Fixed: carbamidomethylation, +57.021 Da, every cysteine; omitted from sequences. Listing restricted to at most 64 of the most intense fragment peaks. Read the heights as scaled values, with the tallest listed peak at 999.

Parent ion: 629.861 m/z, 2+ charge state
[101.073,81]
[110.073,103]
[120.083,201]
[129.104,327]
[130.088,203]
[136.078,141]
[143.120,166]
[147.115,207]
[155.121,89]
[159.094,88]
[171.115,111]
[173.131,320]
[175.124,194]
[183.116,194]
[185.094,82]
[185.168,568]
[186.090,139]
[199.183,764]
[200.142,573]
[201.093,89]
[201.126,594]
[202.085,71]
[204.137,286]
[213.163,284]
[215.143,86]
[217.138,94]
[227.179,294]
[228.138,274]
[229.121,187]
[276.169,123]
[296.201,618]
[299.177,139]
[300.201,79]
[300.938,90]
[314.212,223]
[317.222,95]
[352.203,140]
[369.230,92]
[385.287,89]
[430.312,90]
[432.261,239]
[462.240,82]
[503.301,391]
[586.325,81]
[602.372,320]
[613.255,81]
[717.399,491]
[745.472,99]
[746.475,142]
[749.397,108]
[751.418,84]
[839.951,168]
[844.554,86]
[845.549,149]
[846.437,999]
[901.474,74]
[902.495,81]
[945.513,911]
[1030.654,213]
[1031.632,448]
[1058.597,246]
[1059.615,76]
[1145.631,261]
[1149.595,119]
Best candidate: ISIVEDVAGVTR (confidence 99%)
PTMs: none
Chemical formula: C54H95N15O19
Calculated monoisotopic mass: 1257.6929 Da
Bonds covered: 10 of 11
Protein match: GTPase Der (der, A0A1D2JX04)
Location: 28-39
Precursor neutral mass: 1257.707 Da
Peak labels: int VA-CO at 143.12, int VA at 171.12, a2 at 173.13, y1 at 175.12, b2-H2O at 183.12, int IV-CO at 185.17, b2 at 201.13, int IV at 213.16, int VAG at 228.14, int VE at 229.12, y2 at 276.17, b3-H2O at 296.20, b3 at 314.21, y4 at 432.26, y5 at 503.30, y6 at 602.37, y7 at 717.40, y8 at 846.44, y9 at 945.51, y10 at 1058.60, y11 at 1145.63

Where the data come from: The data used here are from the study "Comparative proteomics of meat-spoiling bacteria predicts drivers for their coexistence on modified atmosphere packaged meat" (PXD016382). The proteins were cleaved with trypsin. Setup: Q Exactive HF-X, HCD.